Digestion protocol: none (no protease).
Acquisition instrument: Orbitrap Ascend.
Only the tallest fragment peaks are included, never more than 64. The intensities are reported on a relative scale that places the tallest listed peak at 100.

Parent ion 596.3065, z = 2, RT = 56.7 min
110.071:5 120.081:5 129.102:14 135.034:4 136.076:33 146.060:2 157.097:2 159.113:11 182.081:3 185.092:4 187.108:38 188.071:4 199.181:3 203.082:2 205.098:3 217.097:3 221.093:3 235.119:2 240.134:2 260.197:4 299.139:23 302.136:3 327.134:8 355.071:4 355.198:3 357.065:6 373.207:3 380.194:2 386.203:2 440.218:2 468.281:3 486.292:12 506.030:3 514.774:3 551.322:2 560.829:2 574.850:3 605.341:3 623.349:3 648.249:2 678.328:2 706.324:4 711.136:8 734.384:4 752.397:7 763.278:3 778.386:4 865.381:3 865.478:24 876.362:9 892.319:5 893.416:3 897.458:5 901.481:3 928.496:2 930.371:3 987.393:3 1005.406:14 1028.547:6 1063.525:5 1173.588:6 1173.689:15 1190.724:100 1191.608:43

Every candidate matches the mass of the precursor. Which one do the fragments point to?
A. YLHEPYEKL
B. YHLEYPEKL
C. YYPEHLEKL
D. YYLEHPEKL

The answer is D. Per candidate, the matched b and y ions number 4 for A, 6 for B, 5 for C and 10 for D.

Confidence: very strong
Peak labels: {"110.071": "Imm-H", "136.076": "Imm-Y", "260.197": "y2", "299.139": "a2", "327.134": "b2", "355.198": "int PEK", "380.194": "int LEH", "440.218": "b3", "468.281": "y4-H2O", "486.292": "y4", "514.774": "y8++", "605.341": "y5-H2O", "623.349": "y5", "678.328": "a5", "706.324": "b5", "734.384": "y6-H2O", "752.397": "y6", "865.478": "y7", "1028.547": "y8", "1191.608": "parent"}